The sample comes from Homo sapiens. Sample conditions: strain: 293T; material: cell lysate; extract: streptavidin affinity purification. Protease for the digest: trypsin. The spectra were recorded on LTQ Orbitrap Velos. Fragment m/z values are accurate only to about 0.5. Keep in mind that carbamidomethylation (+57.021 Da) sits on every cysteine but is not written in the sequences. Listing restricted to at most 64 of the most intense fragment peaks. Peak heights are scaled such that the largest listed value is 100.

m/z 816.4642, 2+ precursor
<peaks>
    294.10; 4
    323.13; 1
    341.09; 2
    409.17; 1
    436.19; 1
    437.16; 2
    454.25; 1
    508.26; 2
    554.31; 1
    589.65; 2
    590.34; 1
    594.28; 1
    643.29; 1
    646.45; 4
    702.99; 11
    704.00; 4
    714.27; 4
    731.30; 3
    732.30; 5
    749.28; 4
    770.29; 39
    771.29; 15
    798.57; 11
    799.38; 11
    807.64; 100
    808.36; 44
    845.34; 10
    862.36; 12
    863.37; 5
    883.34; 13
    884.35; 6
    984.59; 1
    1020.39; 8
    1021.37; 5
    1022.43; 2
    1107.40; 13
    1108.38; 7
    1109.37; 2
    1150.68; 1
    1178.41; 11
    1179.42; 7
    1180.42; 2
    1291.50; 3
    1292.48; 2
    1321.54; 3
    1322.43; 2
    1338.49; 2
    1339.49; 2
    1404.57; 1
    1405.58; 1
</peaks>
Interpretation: QVLIASHLPSYELR[+6.0201]
Match confidence: firm
PTMs: a heavy SILAC label on R14 | Theoretical neutral mass: 1630.9138 Da | Precursor mass error: +0.0 ppm | Intensity explained: 87% | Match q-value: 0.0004 | From protein: Acetyl-CoA carboxylase 1 (ACACA, Q13085) | Protein positions: 1083-1096 | Taxon: Homo sapiens | Measured neutral mass: 1630.914 Da
Labelled peaks: 294.10 y2, 341.09 b3, 436.19 b4-H2O, 437.16 b4-NH3, 589.65 y10^2, 646.45 y11^2, 702.99 y12^2, 731.30 b7-H2O, 732.30 b7-NH3, 749.28 b7, 770.29 y6, 771.29 y6 iso1, 807.64 parent-H2O^2, 808.36 parent-NH3^2, 845.34 b8-NH3, 862.36 b8, 863.37 b8 iso1, 883.34 y7, 884.35 y7 iso1, 1020.39 y8, 1021.37 y8 iso1, 1107.40 y9, 1108.38 y9 iso1, 1178.41 y10, 1179.42 y10 iso1, 1291.50 y11, 1292.48 y11 iso1, 1321.54 b12-NH3, 1322.43 b12-NH3 iso1, 1338.49 b12, 1339.49 b12 iso1